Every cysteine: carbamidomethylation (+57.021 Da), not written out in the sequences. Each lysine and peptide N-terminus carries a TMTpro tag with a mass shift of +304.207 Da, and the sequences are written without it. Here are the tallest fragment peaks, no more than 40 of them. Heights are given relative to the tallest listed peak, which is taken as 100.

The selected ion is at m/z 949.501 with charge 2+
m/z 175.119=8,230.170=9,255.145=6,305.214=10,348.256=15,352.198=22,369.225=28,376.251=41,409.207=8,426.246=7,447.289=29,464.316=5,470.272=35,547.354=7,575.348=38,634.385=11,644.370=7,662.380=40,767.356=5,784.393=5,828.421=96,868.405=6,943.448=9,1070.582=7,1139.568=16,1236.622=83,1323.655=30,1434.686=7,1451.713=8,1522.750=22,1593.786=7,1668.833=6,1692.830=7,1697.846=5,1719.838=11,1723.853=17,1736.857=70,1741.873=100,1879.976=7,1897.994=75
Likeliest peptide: AAQSPPVDSAAETPPR
Probability correct: 99%
Formula: C75[13C]7H133N21[15N]2O28
Theoretical neutral mass: 1896.9866 Da
Stretches of unproven order: P6-V7, S9-E12
Annotated peaks: 175.119 -> y1, 369.225 -> y3, 470.272 -> y4, 828.421 -> y8, 943.448 -> y9, 1139.568 -> y11, 1236.622 -> y12, 1323.655 -> y13, 1451.713 -> y14, 1522.750 -> y15, 376.251 -> b1, 447.289 -> b2, 575.348 -> b3, 662.380 -> b4, 1070.582 -> b8, 255.145 -> y2-NH3, 352.198 -> y3-NH3, 1434.686 -> y14-NH3, 644.370 -> b4-H2O, 348.256 -> a1, 547.354 -> a3, 634.385 -> a4, 1897.994 -> parent, 409.207 -> int(PPVD), 305.214 -> cleaved tag

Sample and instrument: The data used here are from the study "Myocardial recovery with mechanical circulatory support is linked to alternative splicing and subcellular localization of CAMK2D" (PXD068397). organism=Homo sapiens. The protease here was trypsin. The data come from Q Exactive HF-X. The software merged each recognised isotope cluster into one peak at charge 1.